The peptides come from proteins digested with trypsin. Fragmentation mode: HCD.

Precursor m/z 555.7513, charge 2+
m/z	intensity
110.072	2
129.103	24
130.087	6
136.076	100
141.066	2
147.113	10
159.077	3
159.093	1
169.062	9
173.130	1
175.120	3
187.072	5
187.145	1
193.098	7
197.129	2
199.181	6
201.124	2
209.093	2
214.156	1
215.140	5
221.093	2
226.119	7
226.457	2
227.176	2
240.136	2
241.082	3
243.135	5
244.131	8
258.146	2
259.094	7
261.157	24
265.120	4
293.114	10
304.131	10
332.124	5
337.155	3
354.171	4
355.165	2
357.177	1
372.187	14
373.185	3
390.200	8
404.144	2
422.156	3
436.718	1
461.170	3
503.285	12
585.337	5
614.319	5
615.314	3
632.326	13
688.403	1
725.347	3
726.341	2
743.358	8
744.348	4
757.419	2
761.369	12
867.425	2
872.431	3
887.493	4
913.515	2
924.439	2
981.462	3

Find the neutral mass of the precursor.
By the relation M = (m/z − 1.00728) × 2, M is 1109.488 Da.

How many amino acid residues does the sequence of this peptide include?
Number of residues: 9.

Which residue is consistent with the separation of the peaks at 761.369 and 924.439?
The gap is 163.070, which matches tyrosine (Y), residue mass 163.063.

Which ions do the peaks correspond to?
ion	m/z
immonium Y	136.076
y1-H2O	129.103
y2	261.157
y3-H2O	372.187
y5	632.326
y4	503.285
y6	761.369
YE internal	293.114
y1	147.113
b2-H2O	169.062
y6-H2O	743.358
y3	390.200
y2-NH3	244.131
EE internal	259.094
GY-CO internal	193.098
y1-NH3	130.087
y5-H2O	614.319
b3-H2O	332.124
EL internal	243.135
b2	187.072
EL-CO internal	215.140
YE-CO internal	265.120
y6-NH3	744.348
YEE internal	422.156
b4-H2O	461.170
EE-H2O internal	241.082
y8	981.462
a2	159.077
GY internal	221.093
y7	924.439
YEE-H2O internal	404.144
LEN internal	357.177

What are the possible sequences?
  EGYEELENK | 99%

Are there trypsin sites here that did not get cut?
Count: 0.

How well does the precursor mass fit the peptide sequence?
By calculation the m/z is 555.7511, which means an error of +0.3 ppm.

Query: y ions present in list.
y1, y2, y3, y4, y5, y6, y7 and y8.